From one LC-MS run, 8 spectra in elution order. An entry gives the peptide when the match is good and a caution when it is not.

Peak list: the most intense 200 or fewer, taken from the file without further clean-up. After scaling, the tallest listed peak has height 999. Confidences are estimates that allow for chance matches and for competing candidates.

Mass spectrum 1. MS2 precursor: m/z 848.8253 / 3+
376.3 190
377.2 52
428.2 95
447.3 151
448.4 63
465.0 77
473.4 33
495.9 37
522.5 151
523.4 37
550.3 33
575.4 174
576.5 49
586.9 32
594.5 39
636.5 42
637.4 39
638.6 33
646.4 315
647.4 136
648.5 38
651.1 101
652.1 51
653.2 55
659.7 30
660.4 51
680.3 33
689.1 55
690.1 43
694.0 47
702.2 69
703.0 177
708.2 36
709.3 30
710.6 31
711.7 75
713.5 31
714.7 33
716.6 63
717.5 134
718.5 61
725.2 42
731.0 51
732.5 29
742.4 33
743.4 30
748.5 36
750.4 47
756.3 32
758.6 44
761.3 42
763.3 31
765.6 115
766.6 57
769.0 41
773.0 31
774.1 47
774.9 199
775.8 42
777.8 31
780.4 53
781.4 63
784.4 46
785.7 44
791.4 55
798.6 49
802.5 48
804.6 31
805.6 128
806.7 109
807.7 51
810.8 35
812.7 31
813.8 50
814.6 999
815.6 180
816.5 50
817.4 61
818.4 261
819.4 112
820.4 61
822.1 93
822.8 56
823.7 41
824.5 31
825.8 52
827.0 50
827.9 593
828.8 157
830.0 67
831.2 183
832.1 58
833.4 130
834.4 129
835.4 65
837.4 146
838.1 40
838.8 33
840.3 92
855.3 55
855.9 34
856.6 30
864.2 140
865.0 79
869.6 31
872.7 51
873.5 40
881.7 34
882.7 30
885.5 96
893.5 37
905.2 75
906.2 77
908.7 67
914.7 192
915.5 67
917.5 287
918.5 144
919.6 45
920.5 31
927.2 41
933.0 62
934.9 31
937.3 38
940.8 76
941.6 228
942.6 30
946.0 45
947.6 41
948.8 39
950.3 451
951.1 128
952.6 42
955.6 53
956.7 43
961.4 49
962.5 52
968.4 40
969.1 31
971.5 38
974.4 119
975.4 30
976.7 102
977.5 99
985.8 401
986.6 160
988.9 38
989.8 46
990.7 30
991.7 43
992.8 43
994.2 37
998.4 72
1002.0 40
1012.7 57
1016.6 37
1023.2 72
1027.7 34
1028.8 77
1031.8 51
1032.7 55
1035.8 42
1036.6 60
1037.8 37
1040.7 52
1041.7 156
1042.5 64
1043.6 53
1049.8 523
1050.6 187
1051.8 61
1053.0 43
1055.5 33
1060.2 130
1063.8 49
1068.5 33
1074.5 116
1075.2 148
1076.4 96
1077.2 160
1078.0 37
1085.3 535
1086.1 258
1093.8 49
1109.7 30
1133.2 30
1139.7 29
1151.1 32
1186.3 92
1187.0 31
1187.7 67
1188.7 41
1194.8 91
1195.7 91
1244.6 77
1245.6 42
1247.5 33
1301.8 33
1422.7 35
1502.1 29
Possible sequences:
* DK[TMT6plex]YPNLQVIGGNVVTAAQAK[TMT6plex] (near certain)
Share of listed intensity explained: 34%
Protein: Inosine-5'-monophosphate dehydrogenase 2 (IMPDH2, P12268)
Measured neutral mass: 2543.454 Da
Order not fixed by the main ion series: D1-I9, G10-N12
Peak assignments: 376.3: y1, 377.2: y1 iso1, 447.3: y2, 448.4: y2 iso1, 575.4: y3, 576.5: y3 iso1, 646.4: y4, 647.4: y4 iso1, 651.1: b9++, 717.5: y5, 718.5: y5 iso1, 805.6: b13-H2O++, 814.6: b13++, 818.4: y6, 819.4: y6 iso1, 864.2: b14++, 914.7: b15++, 917.5: y7, 918.5: y7 iso1, 950.3: b16++, 976.7: b17-H2O++, 985.8: b17++, 1016.6: y8, 1049.8: b18++, 1085.3: b19++

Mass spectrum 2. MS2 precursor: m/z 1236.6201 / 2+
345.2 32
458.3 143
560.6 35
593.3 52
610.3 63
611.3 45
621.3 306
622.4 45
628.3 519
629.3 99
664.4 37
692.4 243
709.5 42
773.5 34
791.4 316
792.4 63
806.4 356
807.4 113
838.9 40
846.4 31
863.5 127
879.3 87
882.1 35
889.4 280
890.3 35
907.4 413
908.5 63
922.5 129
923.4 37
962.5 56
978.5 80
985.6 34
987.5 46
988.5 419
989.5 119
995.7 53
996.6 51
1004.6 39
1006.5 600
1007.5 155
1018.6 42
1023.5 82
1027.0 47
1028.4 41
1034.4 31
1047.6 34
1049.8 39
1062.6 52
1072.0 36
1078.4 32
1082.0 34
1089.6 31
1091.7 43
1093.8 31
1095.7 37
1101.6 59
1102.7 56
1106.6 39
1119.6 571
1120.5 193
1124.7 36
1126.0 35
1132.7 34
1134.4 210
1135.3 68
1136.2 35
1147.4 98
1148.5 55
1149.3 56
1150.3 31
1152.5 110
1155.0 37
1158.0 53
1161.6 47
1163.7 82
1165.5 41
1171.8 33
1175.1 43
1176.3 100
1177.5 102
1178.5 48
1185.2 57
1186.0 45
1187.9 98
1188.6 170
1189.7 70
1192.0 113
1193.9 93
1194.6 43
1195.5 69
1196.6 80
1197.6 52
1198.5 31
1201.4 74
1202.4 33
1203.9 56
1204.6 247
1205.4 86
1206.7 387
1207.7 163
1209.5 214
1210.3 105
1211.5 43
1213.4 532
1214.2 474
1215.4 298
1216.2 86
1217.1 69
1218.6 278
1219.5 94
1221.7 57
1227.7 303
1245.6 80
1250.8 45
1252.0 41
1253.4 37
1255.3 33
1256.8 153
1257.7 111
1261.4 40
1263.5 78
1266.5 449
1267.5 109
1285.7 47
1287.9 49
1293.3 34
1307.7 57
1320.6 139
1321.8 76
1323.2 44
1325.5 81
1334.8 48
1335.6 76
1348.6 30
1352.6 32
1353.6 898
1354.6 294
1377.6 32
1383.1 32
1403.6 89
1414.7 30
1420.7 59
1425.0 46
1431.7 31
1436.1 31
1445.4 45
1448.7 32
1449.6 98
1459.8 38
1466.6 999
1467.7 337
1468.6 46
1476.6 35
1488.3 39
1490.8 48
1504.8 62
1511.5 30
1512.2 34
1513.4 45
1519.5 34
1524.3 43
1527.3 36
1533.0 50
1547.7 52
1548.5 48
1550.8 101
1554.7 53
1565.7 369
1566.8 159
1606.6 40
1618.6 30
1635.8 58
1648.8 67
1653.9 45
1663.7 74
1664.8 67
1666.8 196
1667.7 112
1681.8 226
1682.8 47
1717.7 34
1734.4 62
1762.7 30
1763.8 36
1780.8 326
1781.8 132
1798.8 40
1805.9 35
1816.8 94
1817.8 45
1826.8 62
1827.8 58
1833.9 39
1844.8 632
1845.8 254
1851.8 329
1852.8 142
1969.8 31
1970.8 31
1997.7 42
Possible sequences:
* [TMT6plex]-DLYANTVLSGGT[Formyl]TMYPGIADR (likely)
* [TMT6plex]-DLYANTVLSGGTT[Formyl]MYPGIADR (long shot)
Measured neutral mass: 2471.226 Da
Peak assignments for the first candidate: 345.2: b1, 458.3: b2, 593.3: a3, 610.3: y6-H2O, 621.3: b3, 622.4: b3 iso1, 628.3: y6, 629.3: y6 iso1, 664.4: a4, 692.4: b4, 791.4: y7, 792.4: y7 iso1, 806.4: b5, 807.4: b5 iso1, 879.3: a6, 889.4: b6-H2O, 907.4: b6, 908.5: b6 iso1, 922.5: y8, 923.4: y8 iso1, 978.5: a7, 988.5: b7-H2O, 1006.5: b7, 1007.5: b7 iso1, 1023.5: y9, 1091.7: a8, 1101.6: b8-H2O, 1119.6: b8, 1120.5: b8 iso1, 1134.4: y10-H2O, 1135.3: y10-H2O iso1, 1152.5: y10, 1188.6: b9-H2O, 1206.7: b9, 1207.7: b9 iso1, 1209.5: y11, 1210.3: y11 iso1, 1227.7: p-H2O++, 1245.6: b10-H2O, 1263.5: b10, 1266.5: y12, 1267.5: y12 iso1, 1320.6: b11, 1321.8: b11 iso1, 1335.6: y13-H2O, 1353.6: y13, 1354.6: y13 iso1, 1431.7: b12-H2O, 1448.7: y14-H2O, 1449.6: b12 or y14-NH3, 1466.6: y14, 1467.7: y14 iso1, 1547.7: y15-H2O, 1550.8: b13, 1565.7: y15, 1566.8: y15 iso1, 1648.8: y16-H2O, 1663.7: b14-H2O, 1666.8: y16, 1667.7: y16 iso1, 1681.8: b14, 1682.8: b14 iso1, 1763.8: y17-NH3, 1780.8: y17, 1781.8: y17 iso1, 1816.8: a15, 1826.8: b15-H2O, 1833.9: y18-H2O, 1844.8: b15, 1845.8: b15 iso1, 1851.8: y18, 1852.8: y18 iso1

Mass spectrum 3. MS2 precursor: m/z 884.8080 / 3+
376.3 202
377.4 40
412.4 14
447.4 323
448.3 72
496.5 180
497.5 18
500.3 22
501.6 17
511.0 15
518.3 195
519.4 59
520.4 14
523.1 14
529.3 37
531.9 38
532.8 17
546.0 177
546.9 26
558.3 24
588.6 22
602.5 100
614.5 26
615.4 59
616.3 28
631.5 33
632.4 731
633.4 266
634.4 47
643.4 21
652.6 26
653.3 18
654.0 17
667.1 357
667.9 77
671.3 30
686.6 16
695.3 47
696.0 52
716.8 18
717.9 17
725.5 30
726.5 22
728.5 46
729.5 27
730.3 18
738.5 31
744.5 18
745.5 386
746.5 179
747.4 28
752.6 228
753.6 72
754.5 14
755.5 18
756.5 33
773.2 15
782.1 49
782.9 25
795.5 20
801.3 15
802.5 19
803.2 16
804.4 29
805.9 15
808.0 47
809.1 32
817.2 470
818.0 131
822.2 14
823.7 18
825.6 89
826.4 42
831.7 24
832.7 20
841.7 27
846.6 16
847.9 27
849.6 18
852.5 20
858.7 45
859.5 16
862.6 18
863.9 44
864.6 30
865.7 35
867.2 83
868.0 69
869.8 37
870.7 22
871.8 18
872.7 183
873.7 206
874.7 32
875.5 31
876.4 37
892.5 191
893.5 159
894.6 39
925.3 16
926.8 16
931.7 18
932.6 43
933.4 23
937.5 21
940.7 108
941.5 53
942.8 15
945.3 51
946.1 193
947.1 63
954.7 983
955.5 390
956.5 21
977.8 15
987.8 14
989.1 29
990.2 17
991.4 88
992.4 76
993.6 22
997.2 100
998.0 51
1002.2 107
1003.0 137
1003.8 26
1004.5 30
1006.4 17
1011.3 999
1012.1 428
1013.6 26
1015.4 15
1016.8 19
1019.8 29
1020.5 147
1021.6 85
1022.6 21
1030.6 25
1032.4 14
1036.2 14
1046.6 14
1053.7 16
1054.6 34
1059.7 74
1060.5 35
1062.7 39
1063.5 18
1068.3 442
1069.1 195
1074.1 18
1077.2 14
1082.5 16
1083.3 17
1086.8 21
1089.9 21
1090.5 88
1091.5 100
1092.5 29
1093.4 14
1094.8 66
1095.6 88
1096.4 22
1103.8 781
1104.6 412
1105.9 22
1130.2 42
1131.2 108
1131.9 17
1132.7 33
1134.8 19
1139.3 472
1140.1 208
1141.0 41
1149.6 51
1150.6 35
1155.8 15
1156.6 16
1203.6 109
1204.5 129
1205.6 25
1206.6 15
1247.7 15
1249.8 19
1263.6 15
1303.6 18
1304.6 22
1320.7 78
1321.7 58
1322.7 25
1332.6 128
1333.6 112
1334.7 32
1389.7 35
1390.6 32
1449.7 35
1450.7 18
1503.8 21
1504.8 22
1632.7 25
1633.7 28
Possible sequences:
* [TMT6plex]-LGEHN[Ammonia-loss]IDVLEGNEQFINAAK[TMT6plex] (likely)
Measured neutral mass: 2651.402 Da
Peak assignments: 376.3: y1, 377.4: y1 iso1, 447.4: y2, 448.3: y2 iso1, 496.5: b7++, 500.3: y3-H2O, 518.3: y3, 519.4: y3 iso1, 529.3: b3, 546.0: b8++, 602.5: b9++, 632.4: y4, 633.4: y4 iso1, 667.1: b10++, 725.5: y11++, 728.5: y5-NH3, 729.5: y5-NH3 iso1, 745.5: y5, 746.5: y5 iso1, 752.6: b12++, 782.1: y12++, 817.2: b13++, 892.5: y6, 954.7: b15++, 991.4: b7, 1002.2: b16-H2O++, 1011.3: b16++, 1020.5: y7, 1021.6: y7 iso1, 1068.3: b17++, 1090.5: b8, 1103.8: b18++, 1139.3: b19++, 1149.6: y8, 1150.6: y8 iso1, 1203.6: b9, 1320.7: y10, 1321.7: y10 iso1, 1332.6: b10, 1333.6: b10 iso1, 1389.7: b11, 1390.6: b11 iso1, 1449.7: y11, 1450.7: y11 iso1, 1503.8: b12, 1504.8: b12 iso1, 1632.7: b13, 1633.7: b13 iso1

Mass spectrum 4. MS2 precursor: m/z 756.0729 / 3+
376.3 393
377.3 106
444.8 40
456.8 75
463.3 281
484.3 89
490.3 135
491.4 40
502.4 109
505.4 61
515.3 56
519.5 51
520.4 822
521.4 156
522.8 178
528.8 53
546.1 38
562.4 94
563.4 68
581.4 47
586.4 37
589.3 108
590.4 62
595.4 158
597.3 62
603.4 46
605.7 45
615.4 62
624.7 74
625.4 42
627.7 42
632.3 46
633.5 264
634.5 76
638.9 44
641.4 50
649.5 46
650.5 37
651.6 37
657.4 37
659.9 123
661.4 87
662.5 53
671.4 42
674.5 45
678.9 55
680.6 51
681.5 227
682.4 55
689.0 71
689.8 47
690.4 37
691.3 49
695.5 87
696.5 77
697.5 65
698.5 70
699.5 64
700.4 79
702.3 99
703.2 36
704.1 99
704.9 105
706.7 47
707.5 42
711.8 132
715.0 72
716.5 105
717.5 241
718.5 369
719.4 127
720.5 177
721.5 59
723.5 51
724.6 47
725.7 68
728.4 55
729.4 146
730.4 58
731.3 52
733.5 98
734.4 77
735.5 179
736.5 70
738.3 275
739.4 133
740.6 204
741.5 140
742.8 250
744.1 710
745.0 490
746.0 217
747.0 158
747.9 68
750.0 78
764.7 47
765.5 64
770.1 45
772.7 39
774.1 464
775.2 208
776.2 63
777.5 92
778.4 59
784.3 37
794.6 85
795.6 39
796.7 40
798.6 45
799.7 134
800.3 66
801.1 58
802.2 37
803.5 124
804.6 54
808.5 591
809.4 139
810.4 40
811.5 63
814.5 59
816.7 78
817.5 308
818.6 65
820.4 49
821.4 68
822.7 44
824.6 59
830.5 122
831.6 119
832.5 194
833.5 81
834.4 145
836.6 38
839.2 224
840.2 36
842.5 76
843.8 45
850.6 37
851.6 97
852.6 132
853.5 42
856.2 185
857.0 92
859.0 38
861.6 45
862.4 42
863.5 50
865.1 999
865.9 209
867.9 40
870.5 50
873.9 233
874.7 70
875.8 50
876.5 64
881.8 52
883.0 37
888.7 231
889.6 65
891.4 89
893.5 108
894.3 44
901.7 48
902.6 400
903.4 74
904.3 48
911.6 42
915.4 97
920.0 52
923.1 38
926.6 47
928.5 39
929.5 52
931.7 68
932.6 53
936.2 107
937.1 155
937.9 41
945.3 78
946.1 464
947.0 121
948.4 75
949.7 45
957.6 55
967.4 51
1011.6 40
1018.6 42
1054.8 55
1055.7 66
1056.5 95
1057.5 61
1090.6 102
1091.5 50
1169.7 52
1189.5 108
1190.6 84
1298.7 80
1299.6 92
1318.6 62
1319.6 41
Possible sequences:
* [TMT6plex]-GADFLVT[Formyl]EVENGGSLGSK[TMT6plex] (very likely)
Share of listed intensity explained: 32%
Protein: Pyruvate kinase PKM (PKM, P14618)
Measured neutral mass: 2265.197 Da
Order not fixed by the main ion series: G1-V6, T7-E8
Peak assignments: 376.3: y1, 377.3: y1 iso1, 463.3: y2, 520.4: y3, 521.4: y3 iso1, 595.4: b9++, 633.5: y4, 634.5: y4 iso1, 659.9: b10++, 720.5: y5, 721.5: y5 iso1, 774.1: b13++, 777.5: y6, 778.4: y6 iso1, 808.5: b14-H2O++, 817.5: b14++, 832.5: b6, 833.5: b6 iso1, 834.4: y7, 865.1: b15-H2O++, 873.9: b15++, 902.6: b16++, 937.1: b17-H2O++, 946.1: b17++, 1090.6: b8, 1091.5: b8 iso1

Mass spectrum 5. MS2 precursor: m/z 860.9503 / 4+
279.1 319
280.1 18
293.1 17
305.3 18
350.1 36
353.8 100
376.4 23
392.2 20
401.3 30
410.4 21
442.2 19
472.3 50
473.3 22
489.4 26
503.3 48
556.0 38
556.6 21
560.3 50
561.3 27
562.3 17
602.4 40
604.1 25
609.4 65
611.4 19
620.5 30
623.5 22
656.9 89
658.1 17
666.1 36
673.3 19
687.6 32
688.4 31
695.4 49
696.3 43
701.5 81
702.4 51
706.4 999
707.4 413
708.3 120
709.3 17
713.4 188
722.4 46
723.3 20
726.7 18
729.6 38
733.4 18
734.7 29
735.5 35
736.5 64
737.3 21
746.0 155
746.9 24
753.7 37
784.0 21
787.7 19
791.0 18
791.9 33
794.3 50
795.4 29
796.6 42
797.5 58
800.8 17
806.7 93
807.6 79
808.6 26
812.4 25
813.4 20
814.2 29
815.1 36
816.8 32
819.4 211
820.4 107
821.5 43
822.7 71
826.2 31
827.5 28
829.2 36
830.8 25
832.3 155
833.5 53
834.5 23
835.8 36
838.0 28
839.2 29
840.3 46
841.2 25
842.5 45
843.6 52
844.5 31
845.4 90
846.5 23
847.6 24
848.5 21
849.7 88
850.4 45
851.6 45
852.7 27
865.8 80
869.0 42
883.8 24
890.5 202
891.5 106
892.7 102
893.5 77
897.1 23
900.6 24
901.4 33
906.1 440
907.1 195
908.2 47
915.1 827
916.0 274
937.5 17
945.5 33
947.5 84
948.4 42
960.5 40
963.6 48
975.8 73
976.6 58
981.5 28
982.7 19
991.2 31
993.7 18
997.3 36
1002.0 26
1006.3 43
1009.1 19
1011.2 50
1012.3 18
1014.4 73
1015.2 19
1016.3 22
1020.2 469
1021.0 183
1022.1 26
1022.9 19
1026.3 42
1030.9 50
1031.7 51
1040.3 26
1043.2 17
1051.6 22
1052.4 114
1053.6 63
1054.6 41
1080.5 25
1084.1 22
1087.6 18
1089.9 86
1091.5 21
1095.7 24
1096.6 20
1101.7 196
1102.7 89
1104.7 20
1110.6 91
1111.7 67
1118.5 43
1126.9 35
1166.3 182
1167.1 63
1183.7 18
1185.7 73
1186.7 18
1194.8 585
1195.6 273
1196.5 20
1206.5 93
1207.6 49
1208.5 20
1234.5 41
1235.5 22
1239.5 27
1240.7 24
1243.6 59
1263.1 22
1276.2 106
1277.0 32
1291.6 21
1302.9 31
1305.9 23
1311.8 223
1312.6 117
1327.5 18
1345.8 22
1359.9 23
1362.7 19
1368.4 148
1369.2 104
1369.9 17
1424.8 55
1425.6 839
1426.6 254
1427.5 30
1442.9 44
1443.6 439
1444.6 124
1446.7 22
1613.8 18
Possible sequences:
* [TMT6plex]-TTGIVMDS[Formyl]GDGVTHTVPIYEGYALPHAILR (likely)
* [TMT6plex]-TTGIVMDSGDGVT[Formyl]HTVPIYEGYALPHAILR (long shot)
Measured neutral mass: 3439.772 Da
Peak assignments for the first candidate: 353.8: y6++, 401.3: y3, 472.3: y4, 602.4: b4, 609.4: y5, 701.5: b5, 706.4: y6, 707.4: y6 iso1, 819.4: y7, 820.4: y7 iso1, 832.3: b6 or y23+++, 865.8: b15++, 890.5: y8, 891.5: y8 iso1, 906.1: b16-H2O++, 915.1: b16++, 947.5: b7, 948.4: b7 iso1, 1020.2: b18++, 1089.9: b29+++, 1101.7: b19++, 1110.6: y10, 1111.7: y10 iso1, 1166.3: b20++, 1194.8: b21++, 1206.5: a10, 1234.5: b10, 1235.5: b10 iso1, 1239.5: y11, 1240.7: y11 iso1, 1276.2: b22++, 1291.6: b11, 1311.8: b23++, 1368.4: b24++

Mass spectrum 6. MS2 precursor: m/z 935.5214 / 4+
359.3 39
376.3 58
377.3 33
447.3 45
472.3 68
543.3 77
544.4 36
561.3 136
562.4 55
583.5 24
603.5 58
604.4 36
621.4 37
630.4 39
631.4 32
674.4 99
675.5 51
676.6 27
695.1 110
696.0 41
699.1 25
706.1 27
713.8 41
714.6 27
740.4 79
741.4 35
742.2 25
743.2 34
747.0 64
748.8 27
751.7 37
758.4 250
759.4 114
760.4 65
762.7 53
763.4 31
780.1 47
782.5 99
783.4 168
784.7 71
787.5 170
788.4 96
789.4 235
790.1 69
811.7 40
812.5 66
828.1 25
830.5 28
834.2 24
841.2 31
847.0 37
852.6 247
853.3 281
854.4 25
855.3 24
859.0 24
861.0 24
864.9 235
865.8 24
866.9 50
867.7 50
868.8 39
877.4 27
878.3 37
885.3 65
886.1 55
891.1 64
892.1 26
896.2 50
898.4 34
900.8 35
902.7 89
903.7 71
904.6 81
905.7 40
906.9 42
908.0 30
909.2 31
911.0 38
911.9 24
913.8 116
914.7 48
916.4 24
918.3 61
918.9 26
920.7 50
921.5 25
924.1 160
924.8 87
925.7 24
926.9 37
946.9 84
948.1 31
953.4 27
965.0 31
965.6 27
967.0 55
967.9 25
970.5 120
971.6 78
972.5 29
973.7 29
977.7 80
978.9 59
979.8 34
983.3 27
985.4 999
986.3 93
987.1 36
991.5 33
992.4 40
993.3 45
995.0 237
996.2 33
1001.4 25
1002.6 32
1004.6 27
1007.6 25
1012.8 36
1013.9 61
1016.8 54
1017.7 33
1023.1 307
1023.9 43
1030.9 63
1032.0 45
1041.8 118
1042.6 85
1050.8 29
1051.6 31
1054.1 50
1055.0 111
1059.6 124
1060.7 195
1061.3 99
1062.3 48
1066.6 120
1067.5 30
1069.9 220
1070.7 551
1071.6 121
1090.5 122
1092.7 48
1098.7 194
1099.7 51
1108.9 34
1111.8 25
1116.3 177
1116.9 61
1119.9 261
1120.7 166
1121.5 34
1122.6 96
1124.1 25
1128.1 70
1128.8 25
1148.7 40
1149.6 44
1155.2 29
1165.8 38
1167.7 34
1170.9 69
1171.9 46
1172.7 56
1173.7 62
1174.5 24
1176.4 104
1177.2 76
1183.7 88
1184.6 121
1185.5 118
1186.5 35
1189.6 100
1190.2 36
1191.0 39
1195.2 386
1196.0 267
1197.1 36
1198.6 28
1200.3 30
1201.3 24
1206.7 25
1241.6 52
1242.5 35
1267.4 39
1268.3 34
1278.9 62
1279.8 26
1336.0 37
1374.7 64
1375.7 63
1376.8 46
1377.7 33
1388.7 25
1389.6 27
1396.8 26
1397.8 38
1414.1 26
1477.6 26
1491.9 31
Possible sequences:
* [TMT6plex]-ELASQPDVDGFLVGGASLK[TMT6plex]PEFVDIINAK[TMT6plex] and a sodium ion in place of a proton (+21.982 Da), position not fixed by the fragments (very likely)
Protein: Triosephosphate isomerase (TPI1, P60174)
Measured neutral mass: 3738.056 Da
Peak assignments: 376.3: y1, 447.3: y2, 472.3: b2, 561.3: y3, 562.4: y3 iso1, 630.4: b4, 674.4: y4, 675.5: y4 iso1, 695.1: y15+++ or b11++, 758.4: b5, 759.4: b5 iso1, 787.5: y5, 788.4: y5 iso1, 852.6: y20+++, 924.1: y22+++, 970.5: b7, 971.6: b7 iso1, 1041.8: y15++, 1119.9: y17++, 1176.4: y18++, 1184.6: b9, 1241.6: b10, 1242.5: b10 iso1, 1388.7: b11, 1389.6: b11 iso1, 1396.8: y10

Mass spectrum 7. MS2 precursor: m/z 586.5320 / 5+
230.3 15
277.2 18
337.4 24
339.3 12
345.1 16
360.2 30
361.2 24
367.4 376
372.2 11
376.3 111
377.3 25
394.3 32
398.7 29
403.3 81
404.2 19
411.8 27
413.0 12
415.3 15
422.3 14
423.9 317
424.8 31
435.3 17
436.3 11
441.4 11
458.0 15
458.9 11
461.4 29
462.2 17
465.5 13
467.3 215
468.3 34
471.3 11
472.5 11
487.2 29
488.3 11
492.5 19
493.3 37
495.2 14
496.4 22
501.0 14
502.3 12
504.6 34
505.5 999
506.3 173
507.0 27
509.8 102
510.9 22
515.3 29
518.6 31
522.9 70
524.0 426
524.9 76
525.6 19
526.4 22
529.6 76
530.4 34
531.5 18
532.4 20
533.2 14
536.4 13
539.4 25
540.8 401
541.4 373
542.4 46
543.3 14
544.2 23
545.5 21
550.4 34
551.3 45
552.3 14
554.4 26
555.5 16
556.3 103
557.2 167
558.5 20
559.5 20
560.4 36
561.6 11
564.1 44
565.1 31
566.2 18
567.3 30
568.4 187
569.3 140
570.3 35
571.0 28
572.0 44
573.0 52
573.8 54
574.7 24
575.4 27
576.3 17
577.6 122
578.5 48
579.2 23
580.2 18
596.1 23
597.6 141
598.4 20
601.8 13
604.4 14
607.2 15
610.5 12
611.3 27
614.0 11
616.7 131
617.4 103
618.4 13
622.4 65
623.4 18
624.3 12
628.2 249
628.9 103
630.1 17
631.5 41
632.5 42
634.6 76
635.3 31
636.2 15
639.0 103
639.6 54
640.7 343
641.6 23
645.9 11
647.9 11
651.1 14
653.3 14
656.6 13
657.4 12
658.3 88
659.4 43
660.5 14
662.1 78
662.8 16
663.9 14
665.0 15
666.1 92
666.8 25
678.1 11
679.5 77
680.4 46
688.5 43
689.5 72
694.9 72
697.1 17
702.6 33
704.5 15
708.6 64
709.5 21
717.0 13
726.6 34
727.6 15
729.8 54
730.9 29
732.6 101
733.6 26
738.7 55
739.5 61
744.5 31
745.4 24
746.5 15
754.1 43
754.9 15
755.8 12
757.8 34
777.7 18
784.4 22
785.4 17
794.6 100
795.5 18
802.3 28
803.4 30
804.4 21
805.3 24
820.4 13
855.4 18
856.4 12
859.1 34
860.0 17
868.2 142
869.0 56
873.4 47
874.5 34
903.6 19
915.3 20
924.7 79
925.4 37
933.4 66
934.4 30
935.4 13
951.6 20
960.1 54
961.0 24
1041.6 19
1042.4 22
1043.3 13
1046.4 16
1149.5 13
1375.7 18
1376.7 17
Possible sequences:
* [TMT6plex]-ADLEM[Oxidation]QIESLTEELAYLK[TMT6plex]K[TMT6plex] selected as M+1 (near certain)
Share of listed intensity explained: 38%
Protein: Keratin, type I cytoskeletal 10 (KRT10, P13645)
Measured neutral mass: 2927.624 Da (M+1 peak)
Order not fixed by the main ion series: A1-E4, E8-S9, L10-E13
Peak assignments: 367.4: y2++, 376.3: y1, 377.3: y1 iso1, 403.3: b5++, 423.9: y3++, 467.3: b6++, 505.5: y4++, 524.0: b7++, 540.8: y5++, 556.3: y10+++, 597.6: y6++, 628.2: y12+++, 658.3: b4, 659.4: b4 iso1, 666.1: y13+++, 794.6: b12-H2O++ or y16-H2O+++, 805.3: b5, 868.2: b13++ or y11-H2O++, 933.4: b6, 934.4: b6 iso1

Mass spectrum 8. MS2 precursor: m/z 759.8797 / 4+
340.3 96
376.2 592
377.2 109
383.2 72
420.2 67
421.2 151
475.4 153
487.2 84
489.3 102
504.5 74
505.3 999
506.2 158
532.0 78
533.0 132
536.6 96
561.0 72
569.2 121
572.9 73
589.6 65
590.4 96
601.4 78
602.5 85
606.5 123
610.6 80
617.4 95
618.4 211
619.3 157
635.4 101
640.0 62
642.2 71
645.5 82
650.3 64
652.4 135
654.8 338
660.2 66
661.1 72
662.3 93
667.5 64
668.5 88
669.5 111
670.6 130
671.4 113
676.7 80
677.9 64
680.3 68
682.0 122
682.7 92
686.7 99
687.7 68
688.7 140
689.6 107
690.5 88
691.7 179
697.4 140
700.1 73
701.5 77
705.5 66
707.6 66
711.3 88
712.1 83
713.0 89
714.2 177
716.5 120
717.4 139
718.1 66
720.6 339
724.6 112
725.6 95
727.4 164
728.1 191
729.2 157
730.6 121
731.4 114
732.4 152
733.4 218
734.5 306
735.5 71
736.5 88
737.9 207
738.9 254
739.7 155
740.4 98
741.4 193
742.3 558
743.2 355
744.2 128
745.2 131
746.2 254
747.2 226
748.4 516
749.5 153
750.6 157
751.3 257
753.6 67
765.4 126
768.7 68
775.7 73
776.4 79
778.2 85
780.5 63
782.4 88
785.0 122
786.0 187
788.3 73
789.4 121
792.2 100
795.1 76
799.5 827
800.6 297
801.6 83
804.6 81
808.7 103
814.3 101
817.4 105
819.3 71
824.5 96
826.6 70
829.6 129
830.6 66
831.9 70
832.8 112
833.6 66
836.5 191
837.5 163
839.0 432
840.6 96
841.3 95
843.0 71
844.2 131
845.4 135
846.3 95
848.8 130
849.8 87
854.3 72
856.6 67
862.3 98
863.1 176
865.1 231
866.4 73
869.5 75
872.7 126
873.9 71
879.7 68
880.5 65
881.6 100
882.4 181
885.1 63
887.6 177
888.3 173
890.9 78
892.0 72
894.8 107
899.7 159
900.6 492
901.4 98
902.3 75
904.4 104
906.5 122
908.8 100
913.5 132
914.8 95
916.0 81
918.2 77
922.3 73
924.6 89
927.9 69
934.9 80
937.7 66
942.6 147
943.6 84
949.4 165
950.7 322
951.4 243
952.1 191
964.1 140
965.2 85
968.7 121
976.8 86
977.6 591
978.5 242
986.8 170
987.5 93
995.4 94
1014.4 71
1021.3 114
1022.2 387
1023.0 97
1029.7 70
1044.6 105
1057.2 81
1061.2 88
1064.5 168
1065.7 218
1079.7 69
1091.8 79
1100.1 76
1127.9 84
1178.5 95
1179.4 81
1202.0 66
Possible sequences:
* [TMT6plex]-LC[Carbamidomethyl]YVALDFEQEMATAASSSS[Formyl]LEK[TMT6plex] (toss-up)
* [TMT6plex]-LC[Carbamidomethyl]YVALDFEQEMATAASS[Formyl]SSLEK[TMT6plex] (long shot)
* [TMT6plex]-LC[Carbamidomethyl]YVALDFEQEMATAAS[Formyl]SSSLEK[TMT6plex] (long shot)
* [TMT6plex]-LC[Carbamidomethyl]YVALDFEQEMATAASSS[Formyl]SLEK[TMT6plex] (long shot)
Measured neutral mass: 3035.490 Da
Peak assignments for the first candidate: 376.2: y1, 377.2: y1 iso1, 505.3: y2, 506.2: y2 iso1, 601.4: y3-NH3, 618.4: y3, 654.8: y11++, 720.6: y12++, 733.4: y4, 765.4: b4, 785.0: y13++, 799.5: b11++, 836.5: b5, 865.1: b12++, 900.6: b13++, 913.5: y15++, 950.7: b14++, 977.6: b15-H2O++, 1022.2: b16++, 1044.6: y17++, 1064.5: b7

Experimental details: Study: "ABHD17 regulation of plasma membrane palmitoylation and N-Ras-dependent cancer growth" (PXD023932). The sample comes from Homo sapiens. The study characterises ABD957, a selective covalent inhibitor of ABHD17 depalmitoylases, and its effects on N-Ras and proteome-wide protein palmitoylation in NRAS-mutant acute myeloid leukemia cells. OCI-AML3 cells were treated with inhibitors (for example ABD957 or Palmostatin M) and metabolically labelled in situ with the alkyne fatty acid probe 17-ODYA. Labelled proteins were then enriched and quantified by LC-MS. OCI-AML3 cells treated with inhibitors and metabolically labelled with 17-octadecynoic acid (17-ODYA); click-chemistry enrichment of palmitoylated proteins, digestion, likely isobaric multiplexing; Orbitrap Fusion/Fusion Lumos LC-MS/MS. Recorded for this sample: strain: OCI-AML3; material: cells. The proteins were cleaved with trypsin. Fragmentation | CID. The fragment scans are low resolution (about ±0.5 m/z).